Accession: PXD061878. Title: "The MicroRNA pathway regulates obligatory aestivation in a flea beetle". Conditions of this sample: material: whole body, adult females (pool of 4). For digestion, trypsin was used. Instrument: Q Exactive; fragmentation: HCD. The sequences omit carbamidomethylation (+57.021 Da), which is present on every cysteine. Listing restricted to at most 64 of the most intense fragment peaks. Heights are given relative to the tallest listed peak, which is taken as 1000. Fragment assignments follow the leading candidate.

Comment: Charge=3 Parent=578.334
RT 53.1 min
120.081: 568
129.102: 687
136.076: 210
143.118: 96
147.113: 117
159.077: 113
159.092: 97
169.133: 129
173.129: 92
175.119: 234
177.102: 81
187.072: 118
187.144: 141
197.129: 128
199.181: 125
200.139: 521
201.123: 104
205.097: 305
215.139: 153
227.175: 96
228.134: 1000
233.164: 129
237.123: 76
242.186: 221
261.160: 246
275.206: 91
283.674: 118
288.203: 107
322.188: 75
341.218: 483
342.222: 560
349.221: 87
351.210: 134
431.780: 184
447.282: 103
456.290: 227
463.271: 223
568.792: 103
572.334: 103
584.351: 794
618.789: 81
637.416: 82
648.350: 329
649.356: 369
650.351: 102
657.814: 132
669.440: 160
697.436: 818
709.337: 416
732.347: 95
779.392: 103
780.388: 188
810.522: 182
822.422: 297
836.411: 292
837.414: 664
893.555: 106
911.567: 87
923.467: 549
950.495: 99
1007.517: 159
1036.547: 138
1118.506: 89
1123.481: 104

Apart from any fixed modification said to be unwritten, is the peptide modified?
No, nothing to report.

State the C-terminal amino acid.
That is lysine (K).

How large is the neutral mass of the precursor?
Applying (m/z − 1.00728) × 3 yields 1731.980 Da.

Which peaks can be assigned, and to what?
697.436 b6; 584.351 b5; 129.102 y1-H2O; 923.467 y8; 709.337 y6; 822.422 y7; 456.290 b4; 463.271 y4; 810.522 b7; 669.440 a6; 1036.547 y9; 283.674 b5-H2O++; 147.113 y1; 893.555 b8-H2O; 447.282 b8-H2O++; 572.334 p-H2O+++; 275.206 y2; 349.221 b6++; 911.567 b8

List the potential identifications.
RIVSQLLTLMDGMKK
Conf.: confident, 99%